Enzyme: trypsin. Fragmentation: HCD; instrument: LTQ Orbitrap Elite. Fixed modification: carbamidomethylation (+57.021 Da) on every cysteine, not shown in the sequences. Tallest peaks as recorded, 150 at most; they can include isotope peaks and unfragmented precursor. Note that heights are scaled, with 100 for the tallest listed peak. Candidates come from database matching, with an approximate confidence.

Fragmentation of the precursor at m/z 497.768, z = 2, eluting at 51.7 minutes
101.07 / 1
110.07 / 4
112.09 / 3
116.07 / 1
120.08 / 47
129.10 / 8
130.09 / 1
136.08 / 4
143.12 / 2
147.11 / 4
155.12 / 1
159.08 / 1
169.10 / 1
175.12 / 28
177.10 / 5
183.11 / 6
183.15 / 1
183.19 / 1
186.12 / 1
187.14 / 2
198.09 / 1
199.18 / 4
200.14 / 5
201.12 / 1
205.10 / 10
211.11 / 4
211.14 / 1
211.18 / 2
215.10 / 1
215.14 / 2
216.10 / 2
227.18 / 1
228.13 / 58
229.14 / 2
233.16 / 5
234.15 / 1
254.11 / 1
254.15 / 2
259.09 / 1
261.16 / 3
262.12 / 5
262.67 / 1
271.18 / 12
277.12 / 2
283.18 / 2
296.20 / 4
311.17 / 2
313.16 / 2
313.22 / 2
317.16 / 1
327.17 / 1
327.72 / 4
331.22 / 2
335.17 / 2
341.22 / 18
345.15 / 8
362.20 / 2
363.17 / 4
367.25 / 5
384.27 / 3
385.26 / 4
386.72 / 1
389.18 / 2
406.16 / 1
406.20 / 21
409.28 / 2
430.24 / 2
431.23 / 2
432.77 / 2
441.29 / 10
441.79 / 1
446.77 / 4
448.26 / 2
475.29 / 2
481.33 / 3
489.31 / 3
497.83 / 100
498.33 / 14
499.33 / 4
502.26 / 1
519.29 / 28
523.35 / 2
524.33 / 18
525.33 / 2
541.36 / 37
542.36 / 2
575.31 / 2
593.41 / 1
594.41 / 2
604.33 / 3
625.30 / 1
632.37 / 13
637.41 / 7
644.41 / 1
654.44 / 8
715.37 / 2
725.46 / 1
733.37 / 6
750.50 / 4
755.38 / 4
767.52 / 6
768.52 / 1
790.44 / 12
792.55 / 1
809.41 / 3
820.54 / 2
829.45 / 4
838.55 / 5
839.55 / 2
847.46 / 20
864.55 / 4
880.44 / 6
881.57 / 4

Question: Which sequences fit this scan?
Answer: FGGTILGSSR (99%)

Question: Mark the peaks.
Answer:
112.09: immonium R-NH3
120.08: immonium F
175.12: y1
177.10: a2
198.09: internal GGT-H2O
205.10: b2
216.10: internal GGT
262.12: b3
335.17: a4
345.15: b4-H2O
363.17: b4
386.72: y8-H2O++
389.18: y4-NH3
406.20: y4
502.26: y5-NH3
519.29: y5
632.37: y6
790.44: y8
829.45: y9-H2O
847.46: y9

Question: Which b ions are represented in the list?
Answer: b2, b3 and b4.

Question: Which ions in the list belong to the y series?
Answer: y1, y4, y5, y6, y8 and y9.